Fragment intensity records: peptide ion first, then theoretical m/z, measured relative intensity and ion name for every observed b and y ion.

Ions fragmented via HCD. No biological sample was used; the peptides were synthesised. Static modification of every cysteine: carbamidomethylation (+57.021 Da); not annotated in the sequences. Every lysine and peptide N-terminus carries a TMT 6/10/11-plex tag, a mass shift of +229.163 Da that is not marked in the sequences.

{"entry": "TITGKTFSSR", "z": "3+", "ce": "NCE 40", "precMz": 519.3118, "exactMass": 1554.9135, "ions": [[175.119, 100.0, "y1"], [262.151, 14.0, "y2"], [331.218, 55.0, "b1"], [349.183, 11.0, "y3"], [444.302, 34.0, "b2"], [480.318, 59.0, "b5++"], [496.251, 17.0, "y4"], [506.293, 19.0, "y7++"], [530.842, 78.0, "b6++"], [545.350, 14.0, "b3"], [556.817, 40.0, "y8++"], [597.299, 15.0, "y5"], [602.371, 7.0, "b4"], [604.376, 46.0, "b7++"], [613.359, 53.0, "y9++"], [647.892, 37.0, "b8++"], [691.408, 58.0, "b9++"], [1011.578, 5.0, "y7"], [1112.626, 8.0, "y8"]]}

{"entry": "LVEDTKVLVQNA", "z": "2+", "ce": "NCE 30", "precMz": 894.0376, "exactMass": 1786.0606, "ions": [[204.098, 5.0, "y2"], [332.156, 12.0, "y3"], [343.254, 38.0, "b1"], [431.225, 3.0, "y4"], [442.323, 20.0, "b2"], [544.309, 3.0, "y5"], [571.365, 11.0, "b3"], [572.853, 24.0, "b6++"], [622.387, 44.0, "b7++"], [678.929, 89.0, "b8++"], [686.392, 38.0, "b4"], [728.463, 100.0, "b9++"], [792.492, 72.0, "b10++"], [849.514, 41.0, "b11++"], [1000.635, 5.0, "y7"], [1101.683, 16.0, "y8"], [1144.698, 4.0, "b6"], [1216.710, 6.0, "y9"], [1243.766, 7.0, "b7"], [1345.752, 6.0, "y10"], [1356.850, 8.0, "b8"], [1444.821, 6.0, "y11"], [1455.919, 7.0, "b9"]]}

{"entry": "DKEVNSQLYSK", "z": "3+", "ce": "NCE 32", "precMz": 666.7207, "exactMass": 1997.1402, "ions": [[313.689, 2.0, "y3++"], [345.197, 10.0, "b1"], [351.731, 3.0, "b2++"], [376.276, 14.0, "y1"], [416.252, 20.0, "b3++"], [463.308, 44.0, "y2"], [465.787, 18.0, "b4++"], [522.808, 31.0, "b5++"], [566.324, 26.0, "b6++"], [626.371, 79.0, "y3"], [630.353, 100.0, "b7++"], [686.895, 85.0, "b8++"], [739.455, 39.0, "y4"], [768.427, 24.0, "b9++"], [811.943, 8.0, "b10++"], [827.482, 15.0, "y10++"], [831.498, 3.0, "b3"], [867.514, 9.0, "y5"], [930.566, 3.0, "b4"], [954.546, 11.0, "y6"], [1044.609, 5.0, "b5"], [1068.589, 9.0, "y7"], [1131.641, 3.0, "b6"], [1167.657, 3.0, "y8"], [1259.700, 3.0, "b7"], [1372.784, 2.0, "b8"]]}